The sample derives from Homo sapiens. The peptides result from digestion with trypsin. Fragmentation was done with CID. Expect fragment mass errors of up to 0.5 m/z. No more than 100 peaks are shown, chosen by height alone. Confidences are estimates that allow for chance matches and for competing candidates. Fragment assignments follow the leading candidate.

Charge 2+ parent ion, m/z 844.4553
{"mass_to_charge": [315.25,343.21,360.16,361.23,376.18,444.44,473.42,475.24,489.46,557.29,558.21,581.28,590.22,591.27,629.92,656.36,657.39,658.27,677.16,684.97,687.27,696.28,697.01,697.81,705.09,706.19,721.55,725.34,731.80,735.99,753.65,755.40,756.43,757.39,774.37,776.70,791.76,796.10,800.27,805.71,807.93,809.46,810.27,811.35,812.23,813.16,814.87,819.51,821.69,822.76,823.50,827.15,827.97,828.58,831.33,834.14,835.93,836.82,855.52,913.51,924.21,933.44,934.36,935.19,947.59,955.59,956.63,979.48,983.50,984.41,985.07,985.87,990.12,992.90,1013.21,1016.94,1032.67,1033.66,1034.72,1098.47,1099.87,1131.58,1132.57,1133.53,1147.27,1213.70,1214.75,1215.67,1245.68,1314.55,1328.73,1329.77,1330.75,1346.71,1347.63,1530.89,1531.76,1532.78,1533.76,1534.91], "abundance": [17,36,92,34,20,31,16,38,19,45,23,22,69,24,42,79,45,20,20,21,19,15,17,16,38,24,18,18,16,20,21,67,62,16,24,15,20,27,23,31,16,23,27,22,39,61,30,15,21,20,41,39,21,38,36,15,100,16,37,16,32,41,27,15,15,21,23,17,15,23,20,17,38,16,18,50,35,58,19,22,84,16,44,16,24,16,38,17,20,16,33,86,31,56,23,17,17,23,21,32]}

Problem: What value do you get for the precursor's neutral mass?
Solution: That works out to 1686.896 Da: (m/z − 1.00728) × 2.

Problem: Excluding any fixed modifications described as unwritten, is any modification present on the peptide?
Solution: Yes, record a TMT 6/10/11-plex tag on the N-terminus.

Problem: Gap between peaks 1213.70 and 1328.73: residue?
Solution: The difference is 115.03, which corresponds to aspartate (D), residue mass 115.03.

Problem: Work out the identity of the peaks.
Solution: a1 (315.25) | b1 (343.21) | y3 (360.16) | b2 (444.44) | y4 (475.24) | b3 (557.29) | y5 (590.22) | y5 13C (591.27) | b4 (656.36) | y6 (705.09) | b5 (755.40) | y7 (834.14) | y8 (933.44) | y8 13C (934.36) | b7 (983.50) | y9 (1032.67) | b8 (1098.47) | y10 (1131.58) | b9 (1213.70) | b10 (1328.73)

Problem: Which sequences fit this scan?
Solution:
1. (tmt)-LTLVVVEDDDQGR (prob. 0.99)

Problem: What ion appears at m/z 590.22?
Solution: At m/z 590.22: y5, corresponding to the last 5 residues (DDQGR), charge 1+.